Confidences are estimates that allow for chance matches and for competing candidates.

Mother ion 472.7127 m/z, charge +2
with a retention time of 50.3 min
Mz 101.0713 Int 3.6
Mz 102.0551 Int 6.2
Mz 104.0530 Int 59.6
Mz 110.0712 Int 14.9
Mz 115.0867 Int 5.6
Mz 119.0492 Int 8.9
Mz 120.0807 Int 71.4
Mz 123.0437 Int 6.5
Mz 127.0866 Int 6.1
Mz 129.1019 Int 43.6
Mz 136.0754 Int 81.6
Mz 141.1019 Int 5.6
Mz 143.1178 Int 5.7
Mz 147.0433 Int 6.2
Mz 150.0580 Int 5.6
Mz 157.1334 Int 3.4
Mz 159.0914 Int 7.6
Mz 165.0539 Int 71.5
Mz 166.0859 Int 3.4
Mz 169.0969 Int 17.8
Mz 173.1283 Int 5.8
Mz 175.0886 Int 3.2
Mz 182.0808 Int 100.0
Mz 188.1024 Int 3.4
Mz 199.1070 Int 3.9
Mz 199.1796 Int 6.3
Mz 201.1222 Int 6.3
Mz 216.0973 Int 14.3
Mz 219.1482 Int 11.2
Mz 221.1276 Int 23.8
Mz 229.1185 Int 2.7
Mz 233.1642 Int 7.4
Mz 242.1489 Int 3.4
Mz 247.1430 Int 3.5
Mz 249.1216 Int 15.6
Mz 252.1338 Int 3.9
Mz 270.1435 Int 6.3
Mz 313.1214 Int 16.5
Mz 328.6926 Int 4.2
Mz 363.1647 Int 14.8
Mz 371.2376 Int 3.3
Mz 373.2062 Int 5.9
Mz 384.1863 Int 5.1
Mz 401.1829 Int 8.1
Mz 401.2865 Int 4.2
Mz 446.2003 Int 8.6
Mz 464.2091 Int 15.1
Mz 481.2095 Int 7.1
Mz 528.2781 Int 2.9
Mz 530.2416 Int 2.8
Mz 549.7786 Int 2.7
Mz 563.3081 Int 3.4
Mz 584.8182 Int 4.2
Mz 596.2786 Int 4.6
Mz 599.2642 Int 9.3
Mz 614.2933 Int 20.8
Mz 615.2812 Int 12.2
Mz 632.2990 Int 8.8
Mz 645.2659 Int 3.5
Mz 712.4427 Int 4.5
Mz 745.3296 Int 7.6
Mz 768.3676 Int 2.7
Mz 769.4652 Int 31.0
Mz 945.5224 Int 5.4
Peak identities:
ion	m/z
immonium M	104.0530
immonium F	120.0807
immonium Y	136.0754
PA-28 internal	141.1019
PA internal	169.0969
y1	182.0808
NT-28 internal	188.1024
TP internal	199.1070
NT internal	216.0973
a2	221.1276
b2	249.1216
TPA-18 internal	252.1338
TPA internal	270.1435
y2	313.1214
b3	363.1647
NTPA internal	384.1863
TPAM internal	401.1829
b4-18	446.2003
b4	464.2091
y4	481.2095
b6-18	614.2933
b6-17	615.2812
b6	632.2990
b7-18	745.3296
Best candidate: TFNTPAMY (prob. 0.98)
Modified residues: none
Formula: C43H61N9O13S
Intensity explained: 61%

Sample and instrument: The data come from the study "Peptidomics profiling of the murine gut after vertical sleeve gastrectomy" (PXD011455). Origin (species): Mus musculus. No enzymatic digestion preceded the measurement of these peptides. MS instrument: Q Exactive.